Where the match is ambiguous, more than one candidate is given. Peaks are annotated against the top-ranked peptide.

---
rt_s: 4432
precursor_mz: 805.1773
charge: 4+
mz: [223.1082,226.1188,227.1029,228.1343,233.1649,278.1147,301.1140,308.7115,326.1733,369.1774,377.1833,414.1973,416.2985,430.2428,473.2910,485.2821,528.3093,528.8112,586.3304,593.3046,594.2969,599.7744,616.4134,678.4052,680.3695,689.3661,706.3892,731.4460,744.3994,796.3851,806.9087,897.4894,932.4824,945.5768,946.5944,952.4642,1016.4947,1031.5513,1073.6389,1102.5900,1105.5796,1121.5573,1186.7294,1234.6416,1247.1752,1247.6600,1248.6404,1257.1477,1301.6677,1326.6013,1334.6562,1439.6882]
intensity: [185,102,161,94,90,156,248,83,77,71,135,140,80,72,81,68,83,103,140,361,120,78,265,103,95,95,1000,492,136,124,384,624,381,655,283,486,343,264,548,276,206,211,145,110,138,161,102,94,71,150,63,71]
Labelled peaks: 227.1029 int PE; 308.7115 y5(2+); 326.1733 int PEV; 416.2985 y3; 430.2428 b4; 473.2910 y8(2+); 528.3093 y9-18(2+); 528.8112 y9-17(2+); 593.3046 b5; 616.4134 y5; 680.3695 b12(2+); 689.3661 b6-17; 706.3892 b6; 731.4460 y6; 744.3994 b13(2+); 932.4824 b8; 945.5768 y8; 952.4642 b16(2+); 1016.4947 b17(2+); 1031.5513 b9; 1073.6389 y9; 1102.5900 b10; 1186.7294 y10; 1247.6600 y21-18(2+)
Hits:
1. RTATYLPEVAKEQDWDQIQTIDSLLRK, 0.99
PTMs: none
Precursor mass error: +0.7 ppm
Explained intensity: 60%
Cleavages seen: 15 of 26
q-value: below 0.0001
Protein: AMMECR1-like protein (Ammecr1l, Q8JZZ6)
Protein positions: 229-255
Protein's organism: Mus musculus
Residues the ladder does not order: R1-T4, P7-E8, K11-E12, D14-D16, T20-I21, S23-L24, L25-K27

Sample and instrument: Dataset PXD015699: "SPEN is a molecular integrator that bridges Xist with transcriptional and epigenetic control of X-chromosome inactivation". Biological source: Mus musculus. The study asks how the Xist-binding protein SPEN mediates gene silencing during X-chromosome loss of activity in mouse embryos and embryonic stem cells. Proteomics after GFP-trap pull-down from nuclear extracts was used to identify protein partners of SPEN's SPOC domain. Sample details: material: nuclear extract; extract: GFP-trap immunoprecipitate. Proteolytic enzyme: trypsin. Spectra were acquired by HCD fragmentation; the instrument was Q Exactive HF-X.